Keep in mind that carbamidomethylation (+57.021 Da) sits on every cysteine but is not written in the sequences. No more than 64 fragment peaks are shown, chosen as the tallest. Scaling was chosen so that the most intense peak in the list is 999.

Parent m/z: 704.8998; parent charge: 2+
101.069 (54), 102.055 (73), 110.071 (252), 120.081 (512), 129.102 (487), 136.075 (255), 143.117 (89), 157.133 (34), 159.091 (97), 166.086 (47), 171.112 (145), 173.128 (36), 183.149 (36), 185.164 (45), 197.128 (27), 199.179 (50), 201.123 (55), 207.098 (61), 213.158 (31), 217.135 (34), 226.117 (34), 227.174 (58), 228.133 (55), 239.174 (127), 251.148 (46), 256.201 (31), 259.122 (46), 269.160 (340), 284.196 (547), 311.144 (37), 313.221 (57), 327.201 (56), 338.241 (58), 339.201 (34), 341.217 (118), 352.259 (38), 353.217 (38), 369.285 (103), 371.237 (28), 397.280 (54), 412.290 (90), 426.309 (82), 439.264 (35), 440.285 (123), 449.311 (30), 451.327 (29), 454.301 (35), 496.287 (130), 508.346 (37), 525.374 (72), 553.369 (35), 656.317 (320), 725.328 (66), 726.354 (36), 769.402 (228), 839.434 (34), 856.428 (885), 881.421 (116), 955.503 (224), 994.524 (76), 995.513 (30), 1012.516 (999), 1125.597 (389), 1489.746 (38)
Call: LGILGVSICGGIHL, 99%
Formula: C63H109N17O17S
Backbone bonds with an ion: 10 of 13
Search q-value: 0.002
Measured neutral mass: 1407.785 Da
Order not fixed by the main ion series: L1-G2, G11-I12, H13-L14
Ions assigned: immonium H = 110.071, a2 = 143.117, b2 = 171.112, internal-SI-CO = 173.128, internal-IL-CO = 199.179, internal-SI = 201.123, internal-IL = 227.174, internal-GGI = 228.133, y2-H2O = 251.148, a3 = 256.201, y2 = 269.160, b3 = 284.196, internal-GILG = 341.217, a4 = 369.285, b4 = 397.280, a5 = 426.309, y4 = 439.264, b5 = 454.301, y5 = 496.287, a6 = 525.374, b6 = 553.369, y6 = 656.317, y7 = 769.402, y8 = 856.428, y9 = 955.503, y10 = 1012.516, y11 = 1125.597

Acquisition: The sample was prepared from Mus musculus. The sample: extract: 80% acetonitrile supernatant, HLB solid phase extraction, reduced and alkylated peptides. The analysis was done without digesting the sample with a protease. MS instrument: Q Exactive.